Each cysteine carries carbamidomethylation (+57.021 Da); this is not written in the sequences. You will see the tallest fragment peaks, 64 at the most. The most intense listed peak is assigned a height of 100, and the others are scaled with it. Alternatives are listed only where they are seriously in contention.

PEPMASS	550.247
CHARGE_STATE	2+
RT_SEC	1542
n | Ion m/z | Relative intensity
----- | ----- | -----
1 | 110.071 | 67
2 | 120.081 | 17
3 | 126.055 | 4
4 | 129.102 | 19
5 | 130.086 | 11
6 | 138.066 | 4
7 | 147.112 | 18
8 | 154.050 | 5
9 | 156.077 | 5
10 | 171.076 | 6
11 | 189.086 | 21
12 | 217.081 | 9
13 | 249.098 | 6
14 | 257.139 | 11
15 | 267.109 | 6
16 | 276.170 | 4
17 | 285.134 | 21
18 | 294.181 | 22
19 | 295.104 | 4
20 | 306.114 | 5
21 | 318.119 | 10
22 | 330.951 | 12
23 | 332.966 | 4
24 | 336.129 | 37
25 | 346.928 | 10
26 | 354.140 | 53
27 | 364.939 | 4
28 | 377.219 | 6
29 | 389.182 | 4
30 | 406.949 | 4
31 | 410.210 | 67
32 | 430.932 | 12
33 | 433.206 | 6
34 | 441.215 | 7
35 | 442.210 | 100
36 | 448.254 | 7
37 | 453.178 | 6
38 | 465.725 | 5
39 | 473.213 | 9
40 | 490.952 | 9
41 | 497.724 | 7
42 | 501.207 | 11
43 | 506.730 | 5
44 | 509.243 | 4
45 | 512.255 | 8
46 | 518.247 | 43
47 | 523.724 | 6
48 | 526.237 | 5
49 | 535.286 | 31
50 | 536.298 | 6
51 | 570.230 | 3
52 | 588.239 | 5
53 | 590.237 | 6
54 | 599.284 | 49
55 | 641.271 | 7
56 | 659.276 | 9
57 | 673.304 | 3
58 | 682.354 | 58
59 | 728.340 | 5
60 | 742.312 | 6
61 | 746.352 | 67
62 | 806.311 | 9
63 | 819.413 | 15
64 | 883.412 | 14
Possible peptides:
#1 SEHFSAM[Oxidation]FK, probability 0.99
Modifications: oxidation on M7 | Theoretical neutral mass: 1098.4804 Da | Explained intensity: 87% | Bonds covered: 8 of 8 | Precursor neutral mass: 1098.479 Da | Order not shown by the fragments: none
Fragment ions: 147.112 y(1), 294.181 y(2), 441.215 y(3), 512.255 y(4), 599.284 y(5), 746.352 y(6), 883.412 y(7), 442.210 y(7)++, 506.730 y(8)++, 217.081 b(2), 354.140 b(3), 501.207 b(4), 588.239 b(5), 659.276 b(6), 806.311 b(7), 129.102 y(1)-H2O, 130.086 y(1)-NH3, 276.170 y(2)-H2O, 377.219 y(3)-CH4SO, 448.254 y(4)-CH4SO, 535.286 y(5)-CH4SO, 682.354 y(6)-CH4SO, 728.340 y(6)-H2O, 819.413 y(7)-CH4SO, 410.210 y(7)-CH4SO++, 433.206 y(7)-H2O++, 497.724 y(8)-H2O++, 336.129 b(3)-H2O, 570.230 b(5)-H2O, 641.271 b(6)-H2O, 742.312 b(7)-CH4SO, 189.086 a(2), 473.213 a(4), 518.247 precursor-CH4SO++, 249.098 internal-EH-H2O, 257.139 internal-HF-CO, 267.109 internal-EH, 285.134 internal-HF, 453.178 internal-FSAM[Oxidation], 110.071 H immonium, 120.081 F immonium

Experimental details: Derived from Homo sapiens. Note that fragmentation was by HCD.